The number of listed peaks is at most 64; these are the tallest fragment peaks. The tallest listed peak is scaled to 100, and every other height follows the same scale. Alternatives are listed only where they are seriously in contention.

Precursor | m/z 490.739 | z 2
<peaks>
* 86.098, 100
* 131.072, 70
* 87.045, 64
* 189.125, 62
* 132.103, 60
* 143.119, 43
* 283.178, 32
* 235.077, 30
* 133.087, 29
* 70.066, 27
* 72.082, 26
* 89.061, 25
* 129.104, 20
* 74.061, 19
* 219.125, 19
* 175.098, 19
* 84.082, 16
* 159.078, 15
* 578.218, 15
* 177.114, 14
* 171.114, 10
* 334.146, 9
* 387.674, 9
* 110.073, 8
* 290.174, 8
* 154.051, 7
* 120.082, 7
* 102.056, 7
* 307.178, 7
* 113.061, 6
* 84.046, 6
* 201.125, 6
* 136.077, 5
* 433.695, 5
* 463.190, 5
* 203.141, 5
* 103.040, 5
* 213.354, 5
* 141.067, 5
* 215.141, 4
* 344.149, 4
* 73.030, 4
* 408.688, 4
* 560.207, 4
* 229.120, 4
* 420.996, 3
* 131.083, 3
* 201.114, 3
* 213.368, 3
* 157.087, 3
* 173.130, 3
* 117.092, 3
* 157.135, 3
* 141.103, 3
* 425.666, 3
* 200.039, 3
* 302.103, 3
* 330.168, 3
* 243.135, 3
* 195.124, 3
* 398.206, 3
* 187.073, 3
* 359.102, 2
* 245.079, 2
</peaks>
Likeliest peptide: SM(ox)VEDITGL [secure]
Chemical formula: C40H69N9O17S | Monoisotopic mass: 979.4532 Da | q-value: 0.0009 | Species: Homo sapiens
Marked peaks:
132.103	y1
189.125	y2
290.174	y3
235.077	b2
334.146	b3
463.190	b4
578.218	b5
171.114	y2-18
560.207	b5-18
330.168	internal DIT
344.149	internal VED
72.082	imm. V
74.061	imm. T
84.046	imm. E-18
86.098	imm. L/I
102.056	imm. E

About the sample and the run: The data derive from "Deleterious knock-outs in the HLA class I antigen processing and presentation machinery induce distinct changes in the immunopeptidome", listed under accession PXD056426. Organism: Homo sapiens. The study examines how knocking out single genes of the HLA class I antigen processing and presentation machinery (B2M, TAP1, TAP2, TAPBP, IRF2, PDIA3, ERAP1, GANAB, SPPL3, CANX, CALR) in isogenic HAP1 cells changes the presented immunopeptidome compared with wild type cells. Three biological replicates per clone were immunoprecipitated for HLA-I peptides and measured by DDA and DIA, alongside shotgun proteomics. Sample details: strain: HAP1; material: cultured cells; extract: HLA class I immunopeptides (W6/32 immunoprecipitation). Proteolytic digestion was not part of the sample preparation. Acquisition details: instrument Q Exactive HF, fragmentation HCD.